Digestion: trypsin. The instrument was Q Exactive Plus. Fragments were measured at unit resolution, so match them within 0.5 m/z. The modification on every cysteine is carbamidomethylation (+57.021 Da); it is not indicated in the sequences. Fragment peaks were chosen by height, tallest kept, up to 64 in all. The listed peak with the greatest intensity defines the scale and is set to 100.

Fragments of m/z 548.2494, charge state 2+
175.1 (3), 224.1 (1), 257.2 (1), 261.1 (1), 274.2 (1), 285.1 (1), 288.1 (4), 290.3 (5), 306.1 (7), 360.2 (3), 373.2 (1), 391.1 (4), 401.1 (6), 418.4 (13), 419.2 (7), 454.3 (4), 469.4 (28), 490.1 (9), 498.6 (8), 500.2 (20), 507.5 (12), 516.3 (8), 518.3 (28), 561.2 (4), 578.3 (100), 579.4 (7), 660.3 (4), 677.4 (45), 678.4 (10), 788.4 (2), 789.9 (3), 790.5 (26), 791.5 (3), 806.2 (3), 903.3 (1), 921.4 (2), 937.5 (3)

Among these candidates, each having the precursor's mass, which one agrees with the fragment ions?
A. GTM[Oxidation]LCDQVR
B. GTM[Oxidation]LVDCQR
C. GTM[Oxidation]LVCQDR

Option C, GTM[Oxidation]LVCQDR.

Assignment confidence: confident
Marked peaks:
y4: 578.3
y5: 677.4
y7^2: 469.4
b5: 518.3
y6: 790.5
b5-18: 500.2
y3: 418.4
y4 isotope: 579.4
b4: 419.2
b3: 306.1
y2: 290.3
y4-17: 561.2
b3-18: 288.1
y6 isotope: 791.5
y7: 937.5
y1: 175.1
b7-18: 788.4
b8: 921.4